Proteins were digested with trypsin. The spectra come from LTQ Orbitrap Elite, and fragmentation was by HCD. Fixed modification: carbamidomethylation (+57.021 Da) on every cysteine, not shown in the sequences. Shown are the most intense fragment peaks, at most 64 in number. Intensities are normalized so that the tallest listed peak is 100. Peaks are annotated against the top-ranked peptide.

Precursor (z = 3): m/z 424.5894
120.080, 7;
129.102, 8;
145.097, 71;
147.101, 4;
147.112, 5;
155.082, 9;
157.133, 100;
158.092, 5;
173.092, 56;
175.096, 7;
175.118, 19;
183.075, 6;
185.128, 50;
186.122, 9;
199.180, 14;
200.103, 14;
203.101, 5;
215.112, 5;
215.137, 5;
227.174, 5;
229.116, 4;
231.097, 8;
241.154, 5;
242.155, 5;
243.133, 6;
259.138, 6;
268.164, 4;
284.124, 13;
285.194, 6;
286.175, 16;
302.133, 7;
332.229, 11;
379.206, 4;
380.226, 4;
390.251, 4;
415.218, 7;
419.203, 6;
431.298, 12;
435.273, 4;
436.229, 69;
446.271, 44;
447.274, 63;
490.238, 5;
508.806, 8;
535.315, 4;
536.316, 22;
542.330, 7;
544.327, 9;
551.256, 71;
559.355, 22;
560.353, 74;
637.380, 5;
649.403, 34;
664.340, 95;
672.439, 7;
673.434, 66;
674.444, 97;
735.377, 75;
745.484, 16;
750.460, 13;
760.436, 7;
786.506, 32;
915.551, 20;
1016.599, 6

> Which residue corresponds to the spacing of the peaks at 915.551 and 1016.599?
A gap of 101.048 fits threonine (T), residue mass 101.048.

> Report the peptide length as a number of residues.
Length: 12 residues.

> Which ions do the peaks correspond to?
m/z 147.112: y1
m/z 332.229: y3
m/z 431.298: y4
m/z 673.434: y6
m/z 786.506: y7
m/z 915.551: y8
m/z 1016.599: y9
m/z 508.806: y9^2
m/z 544.327: y10^2
m/z 185.128: b2
m/z 129.102: y1-H2O
m/z 542.330: y5-H2O
m/z 535.315: y10-H2O^2
m/z 157.133: a2
m/z 268.164: int(LAT-H2O)
m/z 284.124: int(ATE-H2O)
m/z 285.194: int(VGK)
m/z 286.175: int(LAT)
m/z 302.133: int(ATE)
m/z 415.218: int(LATE)

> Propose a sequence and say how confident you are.
ALATELIEVGKK (prob. 99%)

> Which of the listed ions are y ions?
y1, y3, y4, y6, y7, y8, y9 and y10.

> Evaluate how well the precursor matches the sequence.
We calculate m/z 424.5905, so the error is -2.6 ppm.

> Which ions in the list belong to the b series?
b2.